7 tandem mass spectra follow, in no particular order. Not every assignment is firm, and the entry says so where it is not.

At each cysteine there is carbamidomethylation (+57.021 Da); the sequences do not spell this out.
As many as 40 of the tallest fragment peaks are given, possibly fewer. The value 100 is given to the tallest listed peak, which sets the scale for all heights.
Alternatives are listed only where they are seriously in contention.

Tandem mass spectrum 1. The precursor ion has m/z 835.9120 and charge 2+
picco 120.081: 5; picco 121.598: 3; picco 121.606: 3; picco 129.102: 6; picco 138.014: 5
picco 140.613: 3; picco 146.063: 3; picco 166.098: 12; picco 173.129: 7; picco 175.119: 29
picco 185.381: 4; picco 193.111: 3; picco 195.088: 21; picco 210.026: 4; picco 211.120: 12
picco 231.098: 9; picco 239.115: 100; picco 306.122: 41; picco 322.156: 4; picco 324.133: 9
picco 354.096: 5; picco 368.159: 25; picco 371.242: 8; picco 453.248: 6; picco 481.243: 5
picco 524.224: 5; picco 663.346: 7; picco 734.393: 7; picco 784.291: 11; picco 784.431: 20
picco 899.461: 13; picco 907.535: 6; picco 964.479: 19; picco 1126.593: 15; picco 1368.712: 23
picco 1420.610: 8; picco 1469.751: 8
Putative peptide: HTEINLDNAVEM[Oxidation]IR
Certainty: 0.85
Other contenders: -
Precursor error: +0.0 ppm; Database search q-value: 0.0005; Taxon: Mus musculus; Neutral mass: 1669.809 Da; Peptide ends: one end was not made by the enzyme
Matched peaks:
ion	m/z
y1 +R	175.12
y5	663.35
y6 +A	734.39
b2 +HT	239.12
b3 +E	368.16
b4 +I	481.24
y3-CH4SO	371.24
y7-CH4SO	784.43
y8-CH4SO	899.46
y10-CH4SO	1126.59
y12-CH4SO	1368.71
a2	211.12
a4	453.25

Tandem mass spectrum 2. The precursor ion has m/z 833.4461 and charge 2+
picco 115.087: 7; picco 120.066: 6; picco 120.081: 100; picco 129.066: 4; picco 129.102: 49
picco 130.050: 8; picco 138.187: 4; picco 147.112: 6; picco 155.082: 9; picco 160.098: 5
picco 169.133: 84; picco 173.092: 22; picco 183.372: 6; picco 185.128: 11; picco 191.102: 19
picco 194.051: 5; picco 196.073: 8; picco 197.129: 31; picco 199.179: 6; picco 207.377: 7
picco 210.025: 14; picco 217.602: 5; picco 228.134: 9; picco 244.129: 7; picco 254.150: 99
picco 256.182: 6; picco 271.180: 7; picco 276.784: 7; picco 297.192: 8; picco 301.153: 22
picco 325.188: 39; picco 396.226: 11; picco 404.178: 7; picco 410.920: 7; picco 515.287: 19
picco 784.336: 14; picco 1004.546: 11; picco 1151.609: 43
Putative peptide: KLDALTTGFGFPVGAAT
Certainty: 0.90
Other contenders: -
Precursor error: +0.2 ppm; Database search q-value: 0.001; Taxon: Mus musculus; Neutral mass: 1664.878 Da; Peptide ends: one end was not made by the enzyme
Matched peaks:
ion	m/z
y1 +T	120.07
y2 +A	191.10
y6	515.29
b10	1004.55
b11 +F	1151.61
y2-H2O	173.09
y3-H2O	244.13
y4-H2O	301.15
int VGA	228.13
int PVG	254.15
int PVGA	325.19
int PVGAA	396.23
immonium F	120.08

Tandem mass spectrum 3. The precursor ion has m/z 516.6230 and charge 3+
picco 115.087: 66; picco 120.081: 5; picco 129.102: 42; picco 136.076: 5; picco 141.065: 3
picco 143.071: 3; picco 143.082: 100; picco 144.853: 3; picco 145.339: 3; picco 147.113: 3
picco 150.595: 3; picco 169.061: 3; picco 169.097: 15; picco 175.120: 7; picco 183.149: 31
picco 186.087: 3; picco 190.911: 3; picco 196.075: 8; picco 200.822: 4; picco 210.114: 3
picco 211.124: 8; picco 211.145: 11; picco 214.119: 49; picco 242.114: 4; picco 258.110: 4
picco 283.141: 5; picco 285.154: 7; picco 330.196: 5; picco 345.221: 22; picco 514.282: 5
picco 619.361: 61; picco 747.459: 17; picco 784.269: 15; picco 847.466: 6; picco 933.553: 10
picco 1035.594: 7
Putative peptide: AAAAAASTSVKPIFSR
Certainty: 0.90
Other contenders: -
Precursor error: +0.3 ppm; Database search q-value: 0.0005; Taxon: Mus musculus; Neutral mass: 1546.847 Da; Peptide ends: one end was not made by the enzyme
Matched peaks:
ion	m/z
y1 +R	175.12
y5	619.36
y6 +K	747.46
y8 +SV	933.55
b2 +AA	143.08
b3 +A	214.12
b4 +A	285.15
a2	115.09
int PI-CO	183.15
int PI	211.15
immonium F	120.08

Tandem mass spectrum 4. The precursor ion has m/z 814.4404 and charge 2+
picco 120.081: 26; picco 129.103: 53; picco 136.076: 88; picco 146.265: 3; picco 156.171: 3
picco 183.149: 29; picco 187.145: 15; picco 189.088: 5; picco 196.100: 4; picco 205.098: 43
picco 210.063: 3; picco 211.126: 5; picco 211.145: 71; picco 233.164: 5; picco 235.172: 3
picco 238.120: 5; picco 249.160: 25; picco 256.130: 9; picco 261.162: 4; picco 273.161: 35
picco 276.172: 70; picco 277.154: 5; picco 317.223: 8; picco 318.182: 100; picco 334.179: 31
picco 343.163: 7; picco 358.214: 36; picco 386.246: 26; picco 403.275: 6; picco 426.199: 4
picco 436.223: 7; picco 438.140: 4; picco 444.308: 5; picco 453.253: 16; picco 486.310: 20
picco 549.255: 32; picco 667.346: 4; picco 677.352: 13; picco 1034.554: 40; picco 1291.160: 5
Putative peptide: FGLYLPLFKPSASTS
Certainty: 0.80
Other contenders: -
Neutral mass: 1626.866 Da
Matched peaks:
ion	m/z
y6	549.26
y7 +K	677.35
y10 +PLF	1034.55
b2 +FG	205.10
b3 +L	318.18
y2-H2O	189.09
int PSA-H2O	238.12
int PSA	256.13
int GLY	334.18
int PSAS	343.16
int PLF	358.21
int PLFK	486.31
immonium F	120.08
immonium Y	136.08

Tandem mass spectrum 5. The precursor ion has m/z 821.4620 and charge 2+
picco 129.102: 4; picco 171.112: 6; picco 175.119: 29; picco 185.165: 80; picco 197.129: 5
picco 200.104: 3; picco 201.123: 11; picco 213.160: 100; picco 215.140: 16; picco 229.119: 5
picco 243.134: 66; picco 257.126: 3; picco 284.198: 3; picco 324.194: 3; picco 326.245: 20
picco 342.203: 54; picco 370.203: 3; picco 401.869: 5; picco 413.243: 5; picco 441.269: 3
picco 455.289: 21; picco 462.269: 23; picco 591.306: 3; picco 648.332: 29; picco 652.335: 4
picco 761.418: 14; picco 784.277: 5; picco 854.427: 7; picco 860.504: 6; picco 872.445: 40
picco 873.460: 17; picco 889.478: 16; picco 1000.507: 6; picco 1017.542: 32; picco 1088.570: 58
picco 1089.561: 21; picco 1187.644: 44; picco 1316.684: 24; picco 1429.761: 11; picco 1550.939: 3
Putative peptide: LVLEVAQQLGESTVR
Certainty: 0.75
Other contenders: -
Neutral mass: 1640.909 Da
Matched peaks:
ion	m/z
y1 +R	175.12
y4 +STV	462.27
y5 +E	591.31
y6 +G	648.33
y7 +L	761.42
y8 +Q	889.48
y9 +Q	1017.54
y10 +A	1088.57
y11 +V	1187.64
y12 +E	1316.68
y13 +L	1429.76
b2 +LV	213.16
b3 +L	326.25
b4 +E	455.29
y8-NH3	872.45
y9-NH3	1000.51
a2	185.17
int VA	171.11
int AQ	200.10
int TV	201.12
int LE-CO	215.14
int EV	229.12
int LE	243.13
int QQ	257.13
int VLE-H2O	324.19
int VLE	342.20
int LEVA	413.24
int VLEV	441.27

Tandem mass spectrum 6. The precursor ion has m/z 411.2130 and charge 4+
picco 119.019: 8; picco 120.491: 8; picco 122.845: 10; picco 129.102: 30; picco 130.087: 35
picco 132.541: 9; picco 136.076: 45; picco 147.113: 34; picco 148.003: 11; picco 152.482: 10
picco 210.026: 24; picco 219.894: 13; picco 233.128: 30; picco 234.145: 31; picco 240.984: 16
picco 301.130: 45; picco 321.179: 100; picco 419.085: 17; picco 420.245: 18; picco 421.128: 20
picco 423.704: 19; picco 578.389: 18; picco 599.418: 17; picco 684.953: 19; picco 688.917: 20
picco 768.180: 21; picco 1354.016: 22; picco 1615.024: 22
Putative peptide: YHM[Oxidation]ATKPYTIVSSK
Certainty: 0.90
Other contenders: -
Precursor error: -0.2 ppm; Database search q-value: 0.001; Taxon: Mus musculus; Neutral mass: 1640.823 Da
Matched peaks:
ion	m/z
y1 +K	147.11
y2 +S	234.15
y3 +S	321.18
y4 +V	420.25
b2 +YH	301.13
y1-H2O	129.10
y1-NH3	130.09
immonium Y	136.08

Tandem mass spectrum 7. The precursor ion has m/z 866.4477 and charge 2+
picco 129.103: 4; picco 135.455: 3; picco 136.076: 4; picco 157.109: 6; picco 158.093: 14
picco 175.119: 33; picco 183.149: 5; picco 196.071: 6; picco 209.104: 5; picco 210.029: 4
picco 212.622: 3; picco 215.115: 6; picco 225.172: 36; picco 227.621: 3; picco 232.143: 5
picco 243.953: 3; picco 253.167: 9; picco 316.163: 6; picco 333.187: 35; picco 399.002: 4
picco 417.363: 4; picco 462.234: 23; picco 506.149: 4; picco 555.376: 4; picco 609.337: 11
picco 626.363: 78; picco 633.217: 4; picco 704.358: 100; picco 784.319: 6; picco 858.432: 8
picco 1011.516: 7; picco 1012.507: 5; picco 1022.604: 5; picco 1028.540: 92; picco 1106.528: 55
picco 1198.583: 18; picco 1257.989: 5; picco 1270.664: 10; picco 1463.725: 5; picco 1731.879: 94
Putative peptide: RILGADTSVDLEETGR
Certainty: 0.90
Other contenders: -
Precursor error: +0.6 ppm; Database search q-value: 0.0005; Taxon: Mus musculus; Neutral mass: 1730.881 Da; Peptide ends: one end was not made by the enzyme
Matched peaks:
ion	m/z
y1 +R	175.12
y2 +G	232.14
y3 +T	333.19
y4 +E	462.23
y6 +LE	704.36
y10	1106.53
b6	626.36
b10	1028.54
b12 +LE	1270.66
y1-H2O	157.11
y1-NH3	158.09
y2-NH3	215.12
y3-NH3	316.16
b2-NH3	253.17
b6-NH3	609.34
b10-NH3	1011.52
precursor	1731.88

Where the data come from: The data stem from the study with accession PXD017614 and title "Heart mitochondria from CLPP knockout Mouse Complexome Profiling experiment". The sample was sourced from Mus musculus. The sample was digested using trypsin. Instrument = Q Exactive. Where isotope peaks gave a fragment's charge, it was converted to its singly charged m/z.